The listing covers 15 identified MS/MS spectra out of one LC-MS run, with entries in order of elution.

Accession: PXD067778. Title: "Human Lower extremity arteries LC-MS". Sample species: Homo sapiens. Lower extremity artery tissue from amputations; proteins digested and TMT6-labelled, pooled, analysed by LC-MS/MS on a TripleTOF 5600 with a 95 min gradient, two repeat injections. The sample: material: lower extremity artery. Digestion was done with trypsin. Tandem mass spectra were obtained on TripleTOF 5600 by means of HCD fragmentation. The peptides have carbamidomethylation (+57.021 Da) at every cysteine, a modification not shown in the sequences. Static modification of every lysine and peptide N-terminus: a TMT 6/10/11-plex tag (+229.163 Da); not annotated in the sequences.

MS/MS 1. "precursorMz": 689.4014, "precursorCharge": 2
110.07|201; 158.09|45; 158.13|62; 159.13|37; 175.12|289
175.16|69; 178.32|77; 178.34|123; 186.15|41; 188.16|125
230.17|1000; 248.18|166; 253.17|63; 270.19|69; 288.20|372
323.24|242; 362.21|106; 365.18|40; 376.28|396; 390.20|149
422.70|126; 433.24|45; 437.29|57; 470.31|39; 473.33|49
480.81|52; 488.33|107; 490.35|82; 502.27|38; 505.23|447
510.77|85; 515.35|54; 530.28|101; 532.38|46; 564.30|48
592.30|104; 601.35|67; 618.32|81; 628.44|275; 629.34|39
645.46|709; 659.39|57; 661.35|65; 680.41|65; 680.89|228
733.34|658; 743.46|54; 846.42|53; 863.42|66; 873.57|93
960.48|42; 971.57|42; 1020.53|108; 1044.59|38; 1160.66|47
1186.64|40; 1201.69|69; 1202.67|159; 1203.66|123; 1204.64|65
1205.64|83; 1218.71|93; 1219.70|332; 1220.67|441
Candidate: CDIDIRK
P(correct): 99%
Other contenders: n/a
Intensity explained: 48%; Residues the ladder does not order: none
Explained peaks:
m/z 230.17: tag ion
m/z 362.21: a1
m/z 376.28: y1
m/z 390.20: b1
m/z 437.29: y5^2
m/z 505.23: b2
m/z 515.35: y2-17
m/z 532.38: y2
m/z 618.32: b3
m/z 628.44: y3-17
m/z 645.46: y3
m/z 680.41: p-18^2
m/z 680.89: p-17^2
m/z 733.34: b4
m/z 743.46: y4-17
m/z 846.42: b5
m/z 873.57: y5
m/z 971.57: y6-17

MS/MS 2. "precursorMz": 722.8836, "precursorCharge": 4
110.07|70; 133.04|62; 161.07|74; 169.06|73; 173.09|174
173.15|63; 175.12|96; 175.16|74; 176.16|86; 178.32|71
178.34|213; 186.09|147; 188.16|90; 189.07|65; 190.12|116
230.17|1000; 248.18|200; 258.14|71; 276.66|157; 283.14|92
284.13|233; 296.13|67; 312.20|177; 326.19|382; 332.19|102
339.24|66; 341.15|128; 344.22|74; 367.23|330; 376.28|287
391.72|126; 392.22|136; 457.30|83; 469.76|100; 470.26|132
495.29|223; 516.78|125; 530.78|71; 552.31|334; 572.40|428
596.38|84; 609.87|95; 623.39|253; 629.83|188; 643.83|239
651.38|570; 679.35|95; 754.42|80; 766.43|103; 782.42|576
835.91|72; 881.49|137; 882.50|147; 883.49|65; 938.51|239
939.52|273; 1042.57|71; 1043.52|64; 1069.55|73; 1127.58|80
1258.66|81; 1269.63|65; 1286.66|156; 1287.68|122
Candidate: NLREGTCPEAPTDECKPVK
P(correct): 90%
Other contenders: n/a
Intensity explained: 31%; Residues the ladder does not order: R3-C7, P8-E9, P11-D13, E14-K16, P17-V18
Explained peaks:
m/z 133.04: imm C(cam)
m/z 230.17: tag ion
m/z 344.22: b1
m/z 376.28: y1
m/z 457.30: b2
m/z 530.78: b7^2
m/z 572.40: y3
m/z 596.38: b3-17
m/z 609.87: y6^2
m/z 643.83: b9^2
m/z 679.35: b10^2
m/z 766.43: y9^2
m/z 835.91: b13^2
m/z 882.50: b6-18
m/z 883.49: b6-17
m/z 1043.52: b7-17
m/z 1258.66: a9
m/z 1269.63: b9-17
m/z 1286.66: b9

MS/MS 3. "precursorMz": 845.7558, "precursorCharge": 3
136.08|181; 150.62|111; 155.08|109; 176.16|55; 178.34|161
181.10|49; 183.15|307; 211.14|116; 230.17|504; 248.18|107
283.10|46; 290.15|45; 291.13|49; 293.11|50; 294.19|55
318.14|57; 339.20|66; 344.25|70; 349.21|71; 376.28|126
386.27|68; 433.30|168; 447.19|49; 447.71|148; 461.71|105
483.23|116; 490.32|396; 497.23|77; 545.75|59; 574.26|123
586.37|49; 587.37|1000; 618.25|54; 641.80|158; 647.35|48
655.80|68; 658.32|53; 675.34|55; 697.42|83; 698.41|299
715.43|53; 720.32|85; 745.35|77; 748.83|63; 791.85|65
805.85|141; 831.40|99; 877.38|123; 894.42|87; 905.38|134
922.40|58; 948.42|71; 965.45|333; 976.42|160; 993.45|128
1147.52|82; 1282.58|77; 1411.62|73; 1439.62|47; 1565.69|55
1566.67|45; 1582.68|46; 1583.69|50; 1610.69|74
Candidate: RCESCAPGYEGNPIQPGGK
P(correct): 99%
Other contenders: n/a
Intensity explained: 74%; Residues the ladder does not order: C2-E3, S4-C5, P13-I14
Explained peaks:
m/z 136.08: imm Y
m/z 155.08: internal PG
m/z 183.15: internal PI-28
m/z 211.14: internal PI
m/z 230.17: tag ion
m/z 293.11: internal YE
m/z 294.19: y4^2
m/z 318.14: internal PGY
m/z 339.20: internal PIQ
m/z 376.28: y1
m/z 386.27: b1
m/z 433.30: y2
m/z 461.71: b5^2
m/z 490.32: y3
m/z 497.23: b6^2
m/z 545.75: b7^2
m/z 574.26: b8^2
m/z 587.37: y4
m/z 618.25: internal PGYEGN
m/z 647.35: a3
m/z 655.80: b9^2
m/z 658.32: b3-17
m/z 675.34: b3
m/z 698.41: y5-17
m/z 715.43: y5
m/z 720.32: b10^2
m/z 745.35: b4-17
m/z 748.83: b11^2
m/z 805.85: b12^2
m/z 894.42: a5
m/z 905.38: b5-17
m/z 922.40: b5
m/z 965.45: a6
m/z 976.42: b6-17
m/z 993.45: b6
m/z 1147.52: b8
m/z 1411.62: a10
m/z 1439.62: b10
m/z 1610.69: b12

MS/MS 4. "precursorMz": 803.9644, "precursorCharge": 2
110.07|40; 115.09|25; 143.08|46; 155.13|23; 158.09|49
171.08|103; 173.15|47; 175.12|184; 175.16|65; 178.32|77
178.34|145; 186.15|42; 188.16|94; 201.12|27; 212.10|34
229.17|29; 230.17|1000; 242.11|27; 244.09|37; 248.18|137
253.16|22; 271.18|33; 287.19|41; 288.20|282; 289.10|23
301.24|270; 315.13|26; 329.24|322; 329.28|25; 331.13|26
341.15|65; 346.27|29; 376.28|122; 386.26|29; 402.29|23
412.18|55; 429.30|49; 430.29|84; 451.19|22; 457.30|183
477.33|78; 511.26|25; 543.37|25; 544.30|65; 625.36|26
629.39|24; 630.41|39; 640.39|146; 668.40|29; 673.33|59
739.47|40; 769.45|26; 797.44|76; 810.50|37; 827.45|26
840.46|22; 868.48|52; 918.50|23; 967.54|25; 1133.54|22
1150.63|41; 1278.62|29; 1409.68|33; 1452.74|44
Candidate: VQPNEAVYTK
P(correct): 99%
Other contenders: n/a
Intensity explained: 53%; Residues the ladder does not order: P3-N4
Explained peaks:
m/z 230.17: tag ion
m/z 301.24: a1
m/z 329.24: b1
m/z 341.15: internal PNE
m/z 376.28: y1
m/z 412.18: internal PNEA
m/z 429.30: a2
m/z 457.30: b2
m/z 477.33: y2
m/z 511.26: internal PNEAV
m/z 640.39: y3
m/z 668.40: b4
m/z 739.47: y4
m/z 769.45: a5
m/z 797.44: b5
m/z 810.50: y5
m/z 868.48: b6
m/z 967.54: b7
m/z 1150.63: y8

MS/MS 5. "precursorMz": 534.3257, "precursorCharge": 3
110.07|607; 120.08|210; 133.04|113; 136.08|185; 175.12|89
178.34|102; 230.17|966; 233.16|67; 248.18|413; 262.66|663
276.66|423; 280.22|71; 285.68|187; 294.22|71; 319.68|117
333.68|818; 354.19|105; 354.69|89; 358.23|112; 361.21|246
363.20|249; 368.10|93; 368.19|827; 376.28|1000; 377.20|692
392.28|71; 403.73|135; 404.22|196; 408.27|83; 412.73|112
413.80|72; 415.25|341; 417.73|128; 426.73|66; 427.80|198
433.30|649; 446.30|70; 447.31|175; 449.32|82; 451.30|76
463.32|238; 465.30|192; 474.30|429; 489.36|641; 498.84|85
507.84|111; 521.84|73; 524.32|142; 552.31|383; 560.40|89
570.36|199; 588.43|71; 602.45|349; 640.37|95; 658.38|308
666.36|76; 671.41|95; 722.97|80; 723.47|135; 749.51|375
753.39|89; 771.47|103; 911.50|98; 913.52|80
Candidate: QGHNSVFLIK
P(correct): 99%
Other contenders: n/a
Intensity explained: 53%; Residues the ladder does not order: none
Explained peaks:
m/z 110.07: imm H
m/z 120.08: imm F
m/z 230.17: tag ion
m/z 276.66: b3^2
m/z 333.68: b4^2
m/z 358.23: b1
m/z 368.19: b5-18^2
m/z 376.28: y1
m/z 377.20: b5^2
m/z 415.25: b2
m/z 417.73: b6-18^2
m/z 426.73: b6^2
m/z 489.36: y2
m/z 524.32: a3
m/z 552.31: b3
m/z 602.45: y3
m/z 666.36: b4
m/z 749.51: y4
m/z 753.39: b5
Probable co-eluting peptide: MIPSLCTHGK/3 at m/z 534.64, with y2 433.30, b2 474.30, y3 570.36, b4 658.38, y4 671.41, b5 771.47

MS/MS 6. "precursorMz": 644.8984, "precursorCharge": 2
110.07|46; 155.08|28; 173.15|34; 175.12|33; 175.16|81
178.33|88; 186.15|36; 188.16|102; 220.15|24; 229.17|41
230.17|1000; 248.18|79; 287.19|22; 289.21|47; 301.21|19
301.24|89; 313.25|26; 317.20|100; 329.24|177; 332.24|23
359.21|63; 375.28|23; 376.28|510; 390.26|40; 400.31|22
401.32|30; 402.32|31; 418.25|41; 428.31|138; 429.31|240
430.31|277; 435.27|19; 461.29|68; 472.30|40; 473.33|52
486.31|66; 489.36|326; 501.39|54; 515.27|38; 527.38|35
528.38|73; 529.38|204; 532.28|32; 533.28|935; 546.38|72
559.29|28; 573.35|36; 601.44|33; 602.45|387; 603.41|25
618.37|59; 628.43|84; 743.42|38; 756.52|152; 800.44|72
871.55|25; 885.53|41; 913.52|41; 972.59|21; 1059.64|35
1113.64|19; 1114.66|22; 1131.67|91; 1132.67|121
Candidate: STDLPGLK
P(correct): 98%
Other contenders: n/a
Intensity explained: 51%; Residues the ladder does not order: L4-P5
Explained peaks:
m/z 230.17: tag ion
m/z 289.21: a1
m/z 317.20: b1
m/z 376.28: y1
m/z 390.26: a2
m/z 418.25: b2
m/z 489.36: y2
m/z 515.27: b3-18
m/z 533.28: b3
m/z 546.38: y3
m/z 743.42: b5
m/z 756.52: y5
m/z 800.44: b6
m/z 871.55: y6
m/z 885.53: a7
m/z 913.52: b7
m/z 972.59: y7

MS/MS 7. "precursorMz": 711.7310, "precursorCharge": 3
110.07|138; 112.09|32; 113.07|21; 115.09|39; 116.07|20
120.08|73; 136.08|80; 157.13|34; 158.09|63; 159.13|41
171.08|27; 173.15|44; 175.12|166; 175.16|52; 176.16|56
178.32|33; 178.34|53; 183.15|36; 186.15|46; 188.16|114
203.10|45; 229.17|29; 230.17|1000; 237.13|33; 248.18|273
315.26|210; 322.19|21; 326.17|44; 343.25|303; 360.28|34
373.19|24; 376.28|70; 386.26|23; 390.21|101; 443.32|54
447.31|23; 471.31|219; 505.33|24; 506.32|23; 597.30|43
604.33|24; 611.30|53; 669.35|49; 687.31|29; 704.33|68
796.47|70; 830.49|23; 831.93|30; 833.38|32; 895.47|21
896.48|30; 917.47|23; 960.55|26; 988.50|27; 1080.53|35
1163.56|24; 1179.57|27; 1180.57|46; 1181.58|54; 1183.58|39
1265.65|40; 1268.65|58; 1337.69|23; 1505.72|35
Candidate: LQPLDFKENAEQSR
P(correct): 99%
Other contenders: n/a
Intensity explained: 56%; Residues the ladder does not order: P3-D5, F6-K7, N9-E11, Q12-S13
Explained peaks:
m/z 112.09: imm R-17
m/z 120.08: imm F
m/z 158.09: y1-17
m/z 175.12: y1
m/z 230.17: tag ion
m/z 315.26: a1
m/z 326.17: internal PLD
m/z 343.25: b1
m/z 373.19: y3-17
m/z 390.21: y3
m/z 443.32: a2
m/z 471.31: b2
m/z 669.35: y9^2
m/z 704.33: y6
m/z 796.47: b5
m/z 830.49: internal PLDFK
m/z 831.93: y12^2
m/z 833.38: y7
m/z 1337.69: y9

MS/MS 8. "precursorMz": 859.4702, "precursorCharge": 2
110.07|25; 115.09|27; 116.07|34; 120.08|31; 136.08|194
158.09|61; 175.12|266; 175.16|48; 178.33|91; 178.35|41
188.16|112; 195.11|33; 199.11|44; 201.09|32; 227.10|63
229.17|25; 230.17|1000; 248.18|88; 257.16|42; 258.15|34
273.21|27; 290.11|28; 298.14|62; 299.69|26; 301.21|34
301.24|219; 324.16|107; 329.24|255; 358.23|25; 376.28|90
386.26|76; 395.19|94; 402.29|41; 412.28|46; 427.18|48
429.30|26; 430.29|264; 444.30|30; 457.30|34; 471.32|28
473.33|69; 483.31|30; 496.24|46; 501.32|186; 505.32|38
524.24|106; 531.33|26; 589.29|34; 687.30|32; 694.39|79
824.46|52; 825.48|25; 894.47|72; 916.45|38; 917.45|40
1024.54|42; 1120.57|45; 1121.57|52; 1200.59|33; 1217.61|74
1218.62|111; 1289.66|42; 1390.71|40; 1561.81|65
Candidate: VTAPPEAEYSGLVR
P(correct): 99%
Other contenders: n/a
Intensity explained: 75%; Residues the ladder does not order: P5-E6, A7-E8, G11-V13
Explained peaks:
m/z 136.08: imm Y
m/z 158.09: y1-17
m/z 175.12: y1
m/z 195.11: internal PP
m/z 199.11: internal PE-28
m/z 201.09: internal EA
m/z 227.10: internal PE
m/z 230.17: tag ion
m/z 257.16: y2-17
m/z 258.15: internal SGL
m/z 298.14: internal PEA
m/z 301.24: a1
m/z 324.16: internal PPE
m/z 329.24: b1
m/z 395.19: internal APPE
m/z 402.29: a2
m/z 412.28: b2-18
m/z 427.18: internal PEAE
m/z 430.29: b2
m/z 444.30: y4
m/z 473.33: a3
m/z 483.31: b3-18
m/z 501.32: b3
m/z 524.24: internal PPEAE
m/z 531.33: y5
m/z 687.30: internal PPEAEY
m/z 694.39: y6
m/z 824.46: b6
m/z 894.47: y8
m/z 1024.54: b8
m/z 1120.57: y10
m/z 1121.57: y10 13C
m/z 1200.59: y11-17
m/z 1217.61: y11
m/z 1218.62: y11 13C

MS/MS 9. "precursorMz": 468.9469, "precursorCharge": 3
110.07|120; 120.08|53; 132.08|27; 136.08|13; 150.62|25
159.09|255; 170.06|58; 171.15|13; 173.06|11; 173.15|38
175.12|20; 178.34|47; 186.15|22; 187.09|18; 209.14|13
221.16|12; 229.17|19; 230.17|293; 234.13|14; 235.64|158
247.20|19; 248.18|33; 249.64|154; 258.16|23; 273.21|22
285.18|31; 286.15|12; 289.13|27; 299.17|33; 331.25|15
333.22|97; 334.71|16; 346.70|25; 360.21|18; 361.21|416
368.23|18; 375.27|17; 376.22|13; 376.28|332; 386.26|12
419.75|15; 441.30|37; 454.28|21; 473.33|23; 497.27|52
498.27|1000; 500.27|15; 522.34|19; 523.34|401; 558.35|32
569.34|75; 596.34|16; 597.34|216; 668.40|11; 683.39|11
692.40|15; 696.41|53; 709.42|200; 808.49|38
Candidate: MHVVWFK
P(correct): 99%
Other contenders: n/a
Intensity explained: 80%; Residues the ladder does not order: none
Explained peaks:
m/z 110.07: imm H
m/z 120.08: imm F
m/z 159.09: imm W
m/z 230.17: tag ion
m/z 249.64: b2^2
m/z 258.16: internal VW-28
m/z 286.15: internal VW
m/z 299.17: b3^2
m/z 333.22: a1
m/z 346.70: y3-17^2
m/z 361.21: b1
m/z 376.28: y1
m/z 454.28: y5^2
m/z 498.27: b2
m/z 523.34: y2
m/z 569.34: a3
m/z 597.34: b3
m/z 692.40: y3-17
m/z 696.41: b4
m/z 709.42: y3
m/z 808.49: y4

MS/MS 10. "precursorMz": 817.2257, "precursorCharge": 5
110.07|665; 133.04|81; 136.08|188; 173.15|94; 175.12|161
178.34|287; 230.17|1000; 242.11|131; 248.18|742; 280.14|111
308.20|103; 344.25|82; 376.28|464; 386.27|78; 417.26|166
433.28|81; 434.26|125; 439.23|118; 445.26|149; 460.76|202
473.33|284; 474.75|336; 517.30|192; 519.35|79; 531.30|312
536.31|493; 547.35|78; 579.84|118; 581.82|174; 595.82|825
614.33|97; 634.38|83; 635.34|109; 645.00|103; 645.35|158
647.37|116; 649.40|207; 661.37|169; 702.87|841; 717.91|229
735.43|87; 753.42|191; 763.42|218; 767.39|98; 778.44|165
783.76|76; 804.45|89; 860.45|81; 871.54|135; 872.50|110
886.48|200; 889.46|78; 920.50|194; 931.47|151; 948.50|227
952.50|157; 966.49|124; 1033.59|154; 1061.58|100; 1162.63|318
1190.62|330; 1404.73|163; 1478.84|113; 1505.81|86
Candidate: EAEKQNYLAEHCPPLHIPGSMSEVQELCK
P(correct): 90%
Other contenders: n/a
Intensity explained: 36%; Residues the ladder does not order: E1-N6, Y7-L8, E10-H11, P13-Q25
Explained peaks:
m/z 110.07: imm H
m/z 133.04: imm C(cam)
m/z 136.08: imm Y
m/z 230.17: tag ion
m/z 242.11: internal PGS
m/z 308.20: internal PPL
m/z 376.28: y1
m/z 445.26: internal PPLH
m/z 531.30: a3
m/z 536.31: y2
m/z 579.84: b6^2
m/z 649.40: y3
m/z 717.91: b8^2
m/z 753.42: b9^2
m/z 778.44: y4
m/z 886.48: b11^2
m/z 889.46: y5-17
m/z 966.49: b12^2

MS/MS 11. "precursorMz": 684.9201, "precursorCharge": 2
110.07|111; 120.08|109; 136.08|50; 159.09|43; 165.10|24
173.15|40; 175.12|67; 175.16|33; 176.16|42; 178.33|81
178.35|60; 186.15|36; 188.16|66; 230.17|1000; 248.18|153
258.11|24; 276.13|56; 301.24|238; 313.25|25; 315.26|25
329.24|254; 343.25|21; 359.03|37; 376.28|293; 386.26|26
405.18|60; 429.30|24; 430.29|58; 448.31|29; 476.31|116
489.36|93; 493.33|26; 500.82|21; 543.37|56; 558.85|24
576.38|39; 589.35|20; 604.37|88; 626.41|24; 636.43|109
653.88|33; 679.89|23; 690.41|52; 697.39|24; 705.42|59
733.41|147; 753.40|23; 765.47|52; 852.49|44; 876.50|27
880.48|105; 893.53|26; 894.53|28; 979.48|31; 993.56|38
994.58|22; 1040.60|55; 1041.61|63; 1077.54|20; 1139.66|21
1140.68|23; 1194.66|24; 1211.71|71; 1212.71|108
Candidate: VFQEFIK
P(correct): 99%
Other contenders: n/a
Intensity explained: 64%; Residues the ladder does not order: none
Explained peaks:
m/z 120.08: imm F
m/z 230.17: tag ion
m/z 301.24: a1
m/z 329.24: b1
m/z 376.28: y1
m/z 405.18: internal FQE
m/z 448.31: a2
m/z 476.31: b2
m/z 489.36: y2
m/z 576.38: a3
m/z 604.37: b3
m/z 636.43: y3
m/z 705.42: a4
m/z 733.41: b4
m/z 765.47: y4
m/z 852.49: a5
m/z 876.50: y5-17
m/z 880.48: b5
m/z 893.53: y5
m/z 894.53: y5 13C
m/z 993.56: b6
m/z 1040.60: y6
m/z 1041.61: y6 13C

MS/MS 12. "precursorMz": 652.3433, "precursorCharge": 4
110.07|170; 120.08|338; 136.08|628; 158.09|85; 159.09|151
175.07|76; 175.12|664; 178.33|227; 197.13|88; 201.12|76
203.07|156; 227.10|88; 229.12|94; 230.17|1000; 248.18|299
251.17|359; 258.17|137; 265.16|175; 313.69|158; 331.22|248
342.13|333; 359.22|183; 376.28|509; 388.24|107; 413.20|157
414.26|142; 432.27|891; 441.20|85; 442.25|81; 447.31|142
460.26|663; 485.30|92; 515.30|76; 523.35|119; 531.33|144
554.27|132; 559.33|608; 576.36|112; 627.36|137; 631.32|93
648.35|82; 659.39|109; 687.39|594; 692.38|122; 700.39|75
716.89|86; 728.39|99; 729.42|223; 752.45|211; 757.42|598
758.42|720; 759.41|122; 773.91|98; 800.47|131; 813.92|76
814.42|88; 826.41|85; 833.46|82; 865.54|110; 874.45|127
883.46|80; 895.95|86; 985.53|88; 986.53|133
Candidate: ETVQLYEDEVRELEEALRR
P(correct): 90%
Other contenders: n/a
Intensity explained: 47%; Residues the ladder does not order: Y6-D8, E9-E15, A16-L17
Explained peaks:
m/z 136.08: imm Y
m/z 158.09: y1-17
m/z 175.12: y1
m/z 230.17: tag ion
m/z 258.17: y4^2
m/z 313.69: y5-18^2
m/z 331.22: y2
m/z 359.22: b1
m/z 432.27: a2
m/z 442.25: b2-18
m/z 460.26: b2
m/z 531.33: a3
m/z 559.33: b3
m/z 627.36: y5-17
m/z 659.39: a4
m/z 687.39: b4
m/z 700.39: y11^2
m/z 800.47: b5
m/z 813.92: y13-17^2
m/z 814.42: y13-17^2 13C

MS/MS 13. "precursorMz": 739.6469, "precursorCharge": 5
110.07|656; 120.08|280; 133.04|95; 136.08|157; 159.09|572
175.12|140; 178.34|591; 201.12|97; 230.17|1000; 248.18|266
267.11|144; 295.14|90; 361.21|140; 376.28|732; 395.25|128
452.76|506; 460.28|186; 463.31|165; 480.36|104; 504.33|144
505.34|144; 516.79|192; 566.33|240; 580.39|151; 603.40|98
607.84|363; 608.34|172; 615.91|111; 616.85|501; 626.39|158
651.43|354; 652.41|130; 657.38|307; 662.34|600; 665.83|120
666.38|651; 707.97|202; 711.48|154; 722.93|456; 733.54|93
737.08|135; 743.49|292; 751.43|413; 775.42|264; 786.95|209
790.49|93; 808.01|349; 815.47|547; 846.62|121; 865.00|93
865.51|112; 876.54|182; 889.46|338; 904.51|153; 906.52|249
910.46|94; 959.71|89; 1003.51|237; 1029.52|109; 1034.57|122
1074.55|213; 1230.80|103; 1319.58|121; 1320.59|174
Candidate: SKDDQVTVIGAGVTLHEALAAAELLKK
P(correct): 99%
Other contenders: n/a
Intensity explained: 62%; Residues the ladder does not order: S1-D3, T14-L15, A22-E23
Explained peaks:
m/z 110.07: imm H
m/z 201.12: internal VT
m/z 230.17: tag ion
m/z 267.11: internal HE
m/z 376.28: y1
m/z 395.25: b3^2
m/z 452.76: b4^2
m/z 480.36: y4^2
m/z 516.79: b5^2
m/z 566.33: b6^2
m/z 580.39: y6^2
m/z 607.84: b7-18^2
m/z 608.34: b7-17^2
m/z 615.91: y7^2
m/z 616.85: b7^2
m/z 651.43: y8^2
m/z 657.38: b8-18^2
m/z 666.38: b8^2
m/z 707.97: y9^2
m/z 722.93: b9^2
m/z 733.54: y2
m/z 737.08: b17^3
m/z 743.49: y10^2
m/z 751.43: b10^2
m/z 786.95: b11^2
m/z 808.01: y11^2
m/z 815.47: b12^2
m/z 846.62: y3
m/z 865.00: b13^2
m/z 876.54: y12^2
m/z 904.51: b4
m/z 906.52: b14-18^2
m/z 959.71: y4

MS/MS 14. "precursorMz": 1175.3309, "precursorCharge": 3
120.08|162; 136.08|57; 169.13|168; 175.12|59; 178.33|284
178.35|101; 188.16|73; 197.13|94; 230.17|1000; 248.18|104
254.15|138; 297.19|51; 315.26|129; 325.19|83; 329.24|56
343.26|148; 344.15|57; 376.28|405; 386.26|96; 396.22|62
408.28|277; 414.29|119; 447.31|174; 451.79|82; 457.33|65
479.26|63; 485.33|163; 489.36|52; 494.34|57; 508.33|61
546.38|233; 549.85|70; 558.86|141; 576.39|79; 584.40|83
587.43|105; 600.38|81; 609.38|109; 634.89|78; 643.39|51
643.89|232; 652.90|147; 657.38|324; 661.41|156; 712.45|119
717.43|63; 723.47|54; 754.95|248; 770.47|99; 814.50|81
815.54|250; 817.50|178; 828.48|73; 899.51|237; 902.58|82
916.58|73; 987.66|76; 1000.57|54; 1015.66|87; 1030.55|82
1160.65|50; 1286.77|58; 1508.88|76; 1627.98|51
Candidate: KLDSLTTSFGFPVGAATLVDEVGVDVAK
P(correct): 99%
Other contenders: n/a
Intensity explained: 63%; Residues the ladder does not order: L2-D3, F9-G10, P12-V19, D20-E21, G23-V24
Explained peaks:
m/z 120.08: imm F
m/z 169.13: internal PV-28
m/z 197.13: internal PV
m/z 230.17: tag ion
m/z 254.15: internal PVG
m/z 325.19: internal PVGA
m/z 344.15: internal VDE
m/z 376.28: y1
m/z 408.28: b3^2
m/z 447.31: y2
m/z 451.79: b4^2
m/z 508.33: b5^2
m/z 546.38: y3
m/z 549.85: b6-18^2
m/z 558.86: b6^2
m/z 587.43: b1
m/z 600.38: b7-18^2
m/z 609.38: b7^2
m/z 643.89: b8-18^2
m/z 652.90: b8^2
m/z 661.41: y4
m/z 717.43: b9-18^2
m/z 754.95: b10^2
m/z 815.54: b3
m/z 817.50: y6
m/z 828.48: b11^2
m/z 902.58: b4
m/z 916.58: y7
m/z 987.66: a5
m/z 1015.66: b5
m/z 1160.65: y9
m/z 1286.77: b8-18
m/z 1508.88: b10

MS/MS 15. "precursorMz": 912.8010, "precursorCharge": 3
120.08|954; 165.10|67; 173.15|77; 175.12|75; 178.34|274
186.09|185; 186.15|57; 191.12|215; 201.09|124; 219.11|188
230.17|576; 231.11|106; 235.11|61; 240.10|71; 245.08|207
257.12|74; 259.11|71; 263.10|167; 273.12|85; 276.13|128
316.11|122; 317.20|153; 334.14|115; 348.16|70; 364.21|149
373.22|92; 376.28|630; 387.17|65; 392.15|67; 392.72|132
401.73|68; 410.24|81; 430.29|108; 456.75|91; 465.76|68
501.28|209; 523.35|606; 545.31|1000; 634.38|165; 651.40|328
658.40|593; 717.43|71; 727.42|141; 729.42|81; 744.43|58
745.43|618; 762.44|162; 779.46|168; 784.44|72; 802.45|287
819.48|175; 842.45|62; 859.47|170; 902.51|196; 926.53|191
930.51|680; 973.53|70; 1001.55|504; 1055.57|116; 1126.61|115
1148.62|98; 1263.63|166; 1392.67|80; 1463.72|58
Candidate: SLDLSGQAFDEAFAEFQQFK
P(correct): 99%
Other contenders: n/a
Intensity explained: 82%; Residues the ladder does not order: none
Explained peaks:
m/z 120.08: imm F
m/z 186.09: internal GQ
m/z 191.12: internal AF-28
m/z 201.09: internal EA
m/z 219.11: internal AF
m/z 230.17: tag ion
m/z 235.11: internal FD-28
m/z 245.08: internal DE
m/z 257.12: internal QQ
m/z 263.10: internal FD
m/z 273.12: internal SGQ
m/z 276.13: internal FQ
m/z 316.11: internal DEA
m/z 317.20: b1
m/z 334.14: internal AFD
m/z 348.16: internal EAF
m/z 376.28: y1
m/z 392.15: internal FDE
m/z 430.29: b2
m/z 523.35: y2
m/z 545.31: b3
m/z 634.38: y3-17
m/z 651.40: y3
m/z 658.40: b4
m/z 717.43: a5
m/z 727.42: b5-18
m/z 745.43: b5
m/z 762.44: y4-17
m/z 779.46: y4
m/z 784.44: b6-18
m/z 802.45: b6
m/z 902.51: a7
m/z 926.53: y5
m/z 930.51: b7
m/z 1001.55: b8
m/z 1055.57: y6
m/z 1126.61: y7
m/z 1148.62: b9
m/z 1263.63: b10
m/z 1392.67: b11
m/z 1463.72: b12